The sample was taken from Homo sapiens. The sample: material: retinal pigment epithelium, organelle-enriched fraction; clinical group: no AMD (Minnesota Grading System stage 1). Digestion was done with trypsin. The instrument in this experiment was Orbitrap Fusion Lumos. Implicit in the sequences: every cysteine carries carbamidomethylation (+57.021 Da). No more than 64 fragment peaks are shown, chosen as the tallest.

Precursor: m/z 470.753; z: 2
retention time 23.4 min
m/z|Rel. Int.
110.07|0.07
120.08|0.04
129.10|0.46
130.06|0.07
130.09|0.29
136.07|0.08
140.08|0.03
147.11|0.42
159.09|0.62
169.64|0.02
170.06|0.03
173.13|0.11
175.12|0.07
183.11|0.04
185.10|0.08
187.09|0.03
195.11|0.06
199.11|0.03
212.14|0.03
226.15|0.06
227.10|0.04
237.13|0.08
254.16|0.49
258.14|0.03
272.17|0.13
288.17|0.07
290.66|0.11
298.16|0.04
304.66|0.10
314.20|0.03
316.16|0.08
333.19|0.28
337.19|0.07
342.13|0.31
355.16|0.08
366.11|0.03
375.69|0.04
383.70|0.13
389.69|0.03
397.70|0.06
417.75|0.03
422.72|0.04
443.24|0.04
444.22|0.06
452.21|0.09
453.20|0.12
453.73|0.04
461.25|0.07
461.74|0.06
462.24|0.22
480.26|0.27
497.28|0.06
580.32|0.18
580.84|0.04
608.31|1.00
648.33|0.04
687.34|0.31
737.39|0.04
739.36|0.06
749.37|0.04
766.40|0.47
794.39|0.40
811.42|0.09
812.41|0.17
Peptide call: PRPEQWK
Assignment confidence: fairly high, 85%
Next best: other - very low, 15%
Mods: none
Elemental formula: C43H65N13O11
Backbone bonds with an ion: 4 of 6
Termini: one end was not made by the enzyme
Stretches of unproven order: P1-R2, P3-E4
Explained peaks:
ion	m/z
y1-H2O+	129.10
y1-NH3+	130.09
y1+	147.11
imm(W)	159.09
internal-PE-CO	199.11
internal-PE	227.10
b2-NH3+	237.13
b2+	254.16
b5++	304.66
y2-NH3+	316.16
y2+	333.19
internal-PEQ	355.16
b6++	397.70
y3-NH3+	444.22
y3+	461.25
prec-H2O++	461.74
prec-NH3++	462.24
b4+	480.26
a5+	580.32
b5+	608.31
y5+	687.34
a6+	766.40
b6+	794.39